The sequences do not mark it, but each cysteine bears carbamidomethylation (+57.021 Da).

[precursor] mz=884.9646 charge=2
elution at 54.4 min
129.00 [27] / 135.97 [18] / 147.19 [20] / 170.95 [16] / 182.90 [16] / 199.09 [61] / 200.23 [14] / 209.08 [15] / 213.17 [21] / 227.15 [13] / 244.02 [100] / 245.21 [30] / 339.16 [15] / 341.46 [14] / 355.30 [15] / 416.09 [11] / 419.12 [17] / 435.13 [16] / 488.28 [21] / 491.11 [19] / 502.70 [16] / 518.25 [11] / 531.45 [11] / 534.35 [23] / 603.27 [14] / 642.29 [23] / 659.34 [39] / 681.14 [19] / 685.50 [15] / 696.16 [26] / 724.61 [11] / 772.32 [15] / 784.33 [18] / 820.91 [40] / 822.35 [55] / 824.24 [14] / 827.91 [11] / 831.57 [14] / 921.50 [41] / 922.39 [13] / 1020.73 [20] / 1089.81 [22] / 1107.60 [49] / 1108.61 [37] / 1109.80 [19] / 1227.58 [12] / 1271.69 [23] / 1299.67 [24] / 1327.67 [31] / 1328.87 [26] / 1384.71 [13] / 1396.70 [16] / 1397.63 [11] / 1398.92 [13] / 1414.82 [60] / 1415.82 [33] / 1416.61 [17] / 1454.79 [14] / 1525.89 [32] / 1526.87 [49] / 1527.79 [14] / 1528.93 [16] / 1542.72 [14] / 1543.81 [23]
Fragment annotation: y1 +K (147.19), y2 +P (244.02), y6 (659.34), y7 +Y (822.35), y8 +V (921.50), y10 +SV (1107.60), y12 +GY (1327.67), y13 +S (1414.82), y14 +Q (1542.72), b2 +LL (227.15), b3 +Q (355.30), b14 (1525.89), y6-17 (642.29), y13-18 (1396.70), b2-18 (209.08), a2 (199.09), imm. Y (135.97), y8+i (922.39), y10+i (1108.61), y13-18+i (1397.63), y13+i (1415.82)
Leading candidate: LLQSGYSVVYGSRDPK
Estimated confidence: confident
Runners-up: nothing close
Modifications: none
Molecular formula: C79H125N21O25
Precursor mass error: -0.5 ppm
Intensity explained: 47%
Cleavages seen: 9 of 15
Taxon: Danio rerio
Observed mass: 1767.915 Da

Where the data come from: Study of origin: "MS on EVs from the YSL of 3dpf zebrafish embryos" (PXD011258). Species of origin: Danio rerio. Cleaved with trypsin. Acquired on LTQ Orbitrap with HCD. Fragment masses are of low resolution, good to about 0.5 m/z.